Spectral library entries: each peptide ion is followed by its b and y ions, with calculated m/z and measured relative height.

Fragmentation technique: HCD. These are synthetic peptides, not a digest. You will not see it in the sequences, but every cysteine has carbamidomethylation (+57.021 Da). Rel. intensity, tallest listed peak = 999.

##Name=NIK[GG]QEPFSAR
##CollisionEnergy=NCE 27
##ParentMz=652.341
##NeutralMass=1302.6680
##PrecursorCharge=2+
#m/e	int	ion
834.410	999	y7
538.778	809	y8++
577.309	799	y5
470.272	599	b3
595.320	579	y9++
706.352	470	y6
1076.548	440	y8
727.373	270	b5
175.119	110	y1
598.331	100	b4
246.156	90	y2
333.188	90	y3
480.257	70	y4
228.134	60	b2
1129.564	60	b9
//

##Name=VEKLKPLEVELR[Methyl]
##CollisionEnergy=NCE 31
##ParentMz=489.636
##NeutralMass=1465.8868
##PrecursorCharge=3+
#m/e	int	ion
869.509	999	y7
619.895	739	y10++
684.417	430	y11++
530.330	370	y4
659.372	350	y5
499.306	340	y8++
431.261	280	y3
229.118	250	b2
435.258	240	y7++
302.219	130	y2
772.456	120	y6
189.135	110	y1
997.604	100	y8
555.848	80	y9++
470.297	70	b4
469.289	60	b8++
937.572	60	b8
1110.688	60	y9
265.668	40	y4++
357.213	30	b3
404.768	30	b7++
808.529	20	b7
348.226	10	b6++
598.392	10	b5
//

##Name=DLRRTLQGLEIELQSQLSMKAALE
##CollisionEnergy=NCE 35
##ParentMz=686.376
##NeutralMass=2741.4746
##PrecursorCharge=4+
#m/e	int	ion
712.896	999	b12++
769.438	340	b13++
148.060	270	y1
833.468	270	b14++
591.833	230	b10++
648.375	200	b11++
749.386	190	y7
941.013	160	b16++
261.145	130	y2
862.470	110	y8
531.314	80	y5
229.118	70	b2
662.354	70	y6
804.441	70	b21+++
828.120	70	b22+++
755.452	60	b6
876.984	60	b15++
1106.591	60	b19++
584.992	40	b15+++
1041.071	40	b18++
1077.561	40	y10
513.295	30	b13+++
997.555	30	b17++
385.219	20	b3
527.312	20	b9++
883.511	20	b7
990.529	20	y9
1170.639	20	b20++
665.372	10	b17+++
780.919	10	y14++
//

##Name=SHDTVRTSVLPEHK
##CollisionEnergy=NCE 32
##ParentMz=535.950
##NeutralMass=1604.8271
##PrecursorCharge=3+
#m/e	int	ion
691.375	999	y12++
225.098	749	b2
284.172	330	y2
548.791	270	b10++
492.249	260	b9++
510.267	250	y4
633.862	240	y11++
1096.575	220	b10
147.113	190	y1
661.839	160	b12++
983.490	130	b9
340.125	120	b3
442.715	120	b8++
1322.670	110	b12
597.317	60	b11++
623.351	60	y5
730.368	60	b13++
583.338	50	y10++
759.905	40	y13++
399.199	30	b7++
884.422	30	b8
348.675	20	b6++
910.499	20	y8
441.173	10	b4
//

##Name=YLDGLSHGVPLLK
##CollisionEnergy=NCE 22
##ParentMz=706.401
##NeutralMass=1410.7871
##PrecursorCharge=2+
#m/e	int	ion
470.334	999	y4
942.468	929	b9
568.327	669	y11++
510.814	609	y10++
850.515	599	y8
1265.689	440	b12
1135.647	370	y11
1152.605	330	b11
147.113	290	y1
626.424	290	y6
763.482	260	y7
624.869	190	y12++
260.197	180	y2
277.155	170	b2
562.287	150	b5
786.378	150	b7
1020.620	140	y10
449.203	120	b4
633.348	60	b12++
649.319	60	b6
392.182	50	b3
576.806	50	b11++
843.400	50	b8
520.264	40	b10++
1039.521	40	b10
//

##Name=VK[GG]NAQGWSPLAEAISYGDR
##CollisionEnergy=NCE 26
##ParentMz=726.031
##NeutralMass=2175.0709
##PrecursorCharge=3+
#m/e	int	ion
596.304	999	y11++
597.263	859	y5
710.347	629	y6
981.464	589	y9
781.384	579	y7
910.427	569	y8
1191.600	480	y11
985.485	450	b8
510.231	290	y4
898.453	230	b7
639.820	210	y12++
698.354	200	b12++
347.167	170	y3
733.873	170	b13++
655.352	160	b5
712.374	150	b6
1094.548	130	y10
175.119	120	y1
493.246	120	b8++
1278.632	120	y12
633.833	110	b11++
541.773	90	b9++
449.730	70	b7++
527.294	60	b4
790.415	60	b14++
1195.622	60	b10
342.214	50	b2
732.859	40	y13++
290.146	30	y2
456.257	30	b3
491.235	30	y9++
833.931	30	b15++
1266.659	30	b11
1466.739	30	b13
328.180	20	b5++
356.690	20	b6++
391.196	20	y7++
1001.487	20	b18++
455.717	10	y8++
761.370	10	y14++
//

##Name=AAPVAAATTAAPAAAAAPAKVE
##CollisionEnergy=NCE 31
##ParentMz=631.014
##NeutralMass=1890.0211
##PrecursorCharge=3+
#m/e	int	ion
543.314	999	y5
148.060	519	y1
240.134	460	b3
614.351	400	y6
498.280	290	y11++
685.388	280	y7
995.552	270	y11
754.409	250	b9
756.425	240	y8
410.240	230	b5
481.277	210	b6
339.203	200	b4
272.160	160	y5++
827.462	150	y9
375.224	140	y3
896.484	140	b11
552.314	130	b7
143.081	110	b2
825.446	100	b10
533.798	70	y12++
898.499	70	y10
569.317	60	y13++
653.362	60	b8
247.129	50	y2
446.261	40	y4
1064.573	40	b13
1066.589	40	y12
//

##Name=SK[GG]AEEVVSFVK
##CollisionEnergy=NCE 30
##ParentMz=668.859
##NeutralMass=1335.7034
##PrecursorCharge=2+
#m/e	int	ion
1007.541	999	y9
936.504	300	y8
330.177	230	b2
480.282	180	y4
807.461	170	y7
401.214	160	b3
147.113	120	y1
579.350	120	y5
625.343	100	y10++
246.181	80	y2
678.419	80	y6
393.250	70	y3
758.368	60	b6
1091.537	50	b9
530.257	40	b4
857.436	40	b7
944.468	40	b8
1190.605	40	b10
659.299	20	b5
//